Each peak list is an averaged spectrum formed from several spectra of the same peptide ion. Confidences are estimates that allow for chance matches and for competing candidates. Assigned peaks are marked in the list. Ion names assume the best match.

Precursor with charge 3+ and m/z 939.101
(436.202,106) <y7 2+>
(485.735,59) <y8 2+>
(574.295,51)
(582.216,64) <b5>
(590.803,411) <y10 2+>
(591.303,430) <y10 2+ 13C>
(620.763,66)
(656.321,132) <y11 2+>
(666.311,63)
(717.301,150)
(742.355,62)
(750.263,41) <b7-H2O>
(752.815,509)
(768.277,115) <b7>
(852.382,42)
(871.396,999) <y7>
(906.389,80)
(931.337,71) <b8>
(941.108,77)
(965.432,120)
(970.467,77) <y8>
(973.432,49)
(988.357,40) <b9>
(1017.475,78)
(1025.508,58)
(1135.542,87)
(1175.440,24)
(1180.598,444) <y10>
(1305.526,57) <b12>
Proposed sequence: TYMDAGEYGFGLQAMPLVPLNDC(+57.02)PR, strong, 90%
PTMs: carbamidomethylation on C23; Molecular formula: C124H187N31O38S3; Calculated monoisotopic mass: 2814.2815 Da; Explained intensity: 67%; Order not shown by the fragments: T1-A5, G6-E7, F10-L12, Q13-A14, P16-L17, P19-R25

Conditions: Sample source (organism): Zea mays. Fragmentation mode: CID.